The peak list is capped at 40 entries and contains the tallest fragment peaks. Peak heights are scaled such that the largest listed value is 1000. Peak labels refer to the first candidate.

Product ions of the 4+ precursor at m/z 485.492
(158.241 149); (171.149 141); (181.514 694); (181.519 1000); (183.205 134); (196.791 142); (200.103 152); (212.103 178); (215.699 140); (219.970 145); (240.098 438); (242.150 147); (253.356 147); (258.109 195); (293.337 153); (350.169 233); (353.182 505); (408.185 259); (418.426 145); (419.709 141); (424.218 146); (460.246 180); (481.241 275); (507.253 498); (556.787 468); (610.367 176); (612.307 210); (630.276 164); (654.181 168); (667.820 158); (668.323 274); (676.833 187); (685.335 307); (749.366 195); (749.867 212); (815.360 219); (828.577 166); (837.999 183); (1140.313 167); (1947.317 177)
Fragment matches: 815.360 -> y6; 408.185 -> y6++; 507.253 -> y8++ +VV; 556.787 -> y9++ +V; 685.335 -> y11++ +EQ; 749.366 -> y13++ +GA; 258.109 -> b2 +EQ; 612.307 -> y10-NH3++; 240.098 -> b2-H2O; 353.182 -> b3-H2O; 424.218 -> b4-H2O; 481.241 -> parent-NH3++++; 200.103 -> internal AGA; 242.150 -> internal LAG; 749.867 -> y13++ isotope
First choice: EQLAGAEQVVVHC(cam)HFSK (probable)
Molecular formula: C84H131N25O26S
Explained intensity: 43%
Bond coverage: 6 of 16
Observed mass: 1937.939 Da
Residues whose order the peaks leave open: E1-Q2, L3-A4, G5-A6, E7-Q8, H12-K17

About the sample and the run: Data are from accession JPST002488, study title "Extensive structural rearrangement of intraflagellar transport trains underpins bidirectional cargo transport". The sample is from Chlamydomonas reinhardtii. Sample details: strain: CC-4422 (dhc1b-3, mt+); genotype: dhc1b-3 temperature-sensitive dynein-2 heavy chain mutant; material: cilia; treatment: 34 °C for 10 hours, in situ DSSO cross-linking; medium: Tris-acetate-phosphate (TAP); extract: DSSO cross-linked peptides, size exclusion chromatography fraction; fraction: SEC C4. Proteolytic enzyme: trypsin. Mass spectrometer: Orbitrap Eclipse.